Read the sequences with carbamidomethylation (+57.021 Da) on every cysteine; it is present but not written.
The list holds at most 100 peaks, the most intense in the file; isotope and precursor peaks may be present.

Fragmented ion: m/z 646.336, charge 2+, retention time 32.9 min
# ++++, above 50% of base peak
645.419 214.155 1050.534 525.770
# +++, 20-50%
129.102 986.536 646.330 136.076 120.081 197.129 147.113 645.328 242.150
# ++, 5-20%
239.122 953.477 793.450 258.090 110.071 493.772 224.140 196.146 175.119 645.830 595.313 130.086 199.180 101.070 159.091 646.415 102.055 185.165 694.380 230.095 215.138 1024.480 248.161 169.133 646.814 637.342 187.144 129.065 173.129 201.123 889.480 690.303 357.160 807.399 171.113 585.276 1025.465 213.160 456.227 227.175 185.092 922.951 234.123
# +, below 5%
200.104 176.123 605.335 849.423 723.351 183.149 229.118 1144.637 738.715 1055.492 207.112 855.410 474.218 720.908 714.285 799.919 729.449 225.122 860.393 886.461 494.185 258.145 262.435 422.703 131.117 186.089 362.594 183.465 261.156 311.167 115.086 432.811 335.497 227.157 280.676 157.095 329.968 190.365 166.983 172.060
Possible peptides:
* QIPCVVSM[+15.9949]LTK | strong, 90%
Monoisotopic mass: 1290.6676 Da; Bond coverage: 7 of 10; From protein: Caspase-7 (CASP7, P55210); Species: Homo sapiens
Identified fragments: 101.070 = a1 | 129.102 = y1-H2O | 130.086 = y1-NH3 | 147.113 = y1 | 187.144 = LT-CO internal | 197.129 = LT-H2O internal | 214.155 = a2 | 215.138 = LT internal | 224.140 = b2-H2O | 225.122 = b2-NH3 | 230.095 = PC-CO internal | 242.150 = b2 | 248.161 = y2 | 258.090 = PC internal | 357.160 = PCV internal | 456.227 = PCVV internal | 493.772 = y9-CH4SO^2 | 525.770 = y9^2 | 595.313 = y5 | 637.342 = precursor-H2O^2 | 694.380 = y6 | 729.449 = y7-CH4SO | 793.450 = y7 | 889.480 = y8-CH4SO | 953.477 = y8 | 986.536 = y9-CH4SO | 1050.534 = y9

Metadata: Source organism: Homo sapiens. Proteins were subjected to digestion with trypsin. Fragmentation technique: HCD.